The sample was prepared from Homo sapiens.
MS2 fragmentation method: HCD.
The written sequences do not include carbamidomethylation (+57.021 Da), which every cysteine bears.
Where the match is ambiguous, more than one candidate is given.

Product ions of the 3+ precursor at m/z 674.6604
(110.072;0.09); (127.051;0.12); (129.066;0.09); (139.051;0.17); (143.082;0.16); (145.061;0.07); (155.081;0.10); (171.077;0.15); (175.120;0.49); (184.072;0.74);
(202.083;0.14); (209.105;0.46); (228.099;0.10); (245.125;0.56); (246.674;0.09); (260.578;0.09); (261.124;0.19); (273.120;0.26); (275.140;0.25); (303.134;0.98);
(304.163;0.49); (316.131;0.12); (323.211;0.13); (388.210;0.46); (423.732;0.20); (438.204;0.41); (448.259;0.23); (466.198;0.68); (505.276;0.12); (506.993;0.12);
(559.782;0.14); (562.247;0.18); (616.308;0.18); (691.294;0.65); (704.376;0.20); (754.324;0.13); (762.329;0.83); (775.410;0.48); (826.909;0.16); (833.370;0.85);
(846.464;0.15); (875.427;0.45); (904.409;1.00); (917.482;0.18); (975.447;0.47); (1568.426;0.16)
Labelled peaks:
127.051  b2-H2O
129.066  int. GA
143.082  int. AA
145.061  b2
155.081  int. PG
175.120  y1
184.072  b3-H2O
202.083  b3
245.125  a4
273.120  b4
304.163  y2
448.259  int. PPPGV
505.276  int. PPPGVG
562.247  y4
691.294  y5
762.329  y6
826.909  y17 2+
833.370  y7
875.427  y18 2+
904.409  y8
975.447  y9
Potential peptides:
  GSGAPPPGVGAQAAAAAEEEER 0.99
Molecular formula: C83H132N26O33 | Calculated mass: 2020.9450 Da | Bond coverage: 12 of 21 | Source protein: TBC1 domain family member 25 (TBC1D25, Q3MII6) | Location: 12-33 | Species: Homo sapiens | Measured neutral mass: 2020.959 Da | Order not fixed by the main ion series: G1-S2, P6-A13